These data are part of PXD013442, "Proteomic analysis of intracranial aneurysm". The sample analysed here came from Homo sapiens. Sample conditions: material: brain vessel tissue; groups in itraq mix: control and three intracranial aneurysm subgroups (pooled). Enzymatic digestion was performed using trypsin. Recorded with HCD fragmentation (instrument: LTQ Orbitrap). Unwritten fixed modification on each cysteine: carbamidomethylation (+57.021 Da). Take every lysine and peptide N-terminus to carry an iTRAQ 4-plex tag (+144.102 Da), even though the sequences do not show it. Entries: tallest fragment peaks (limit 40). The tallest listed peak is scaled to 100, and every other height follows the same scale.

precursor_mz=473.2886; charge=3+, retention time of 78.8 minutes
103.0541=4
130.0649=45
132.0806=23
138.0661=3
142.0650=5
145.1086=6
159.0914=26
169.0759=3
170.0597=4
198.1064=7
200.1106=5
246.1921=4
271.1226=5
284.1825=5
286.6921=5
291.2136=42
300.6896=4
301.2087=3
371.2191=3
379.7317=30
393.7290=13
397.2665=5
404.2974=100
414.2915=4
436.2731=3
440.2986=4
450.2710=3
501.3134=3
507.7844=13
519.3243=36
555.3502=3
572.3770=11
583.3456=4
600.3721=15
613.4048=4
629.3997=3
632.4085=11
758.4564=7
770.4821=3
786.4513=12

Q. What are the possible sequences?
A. RLWWLDLK
Match confidence: confident, 99%
Alternatives: n/a

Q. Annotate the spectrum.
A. cleaved tag 145.1086, W immonium 159.0914, y1 291.2136, b3²⁺ 300.6896, b1 301.2087, b4²⁺ 393.7290, b2-NH3 397.2665, y2 404.2974, b2 414.2915, b5²⁺ 450.2710, y3-H2O 501.3134, b6²⁺ 507.7844, y3 519.3243, a3 572.3770, b3-NH3 583.3456, b3 600.3721, y4 632.4085, a4 758.4564, b4 786.4513

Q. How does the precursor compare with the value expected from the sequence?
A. Error -3.2 ppm vs. calculated m/z 473.2901.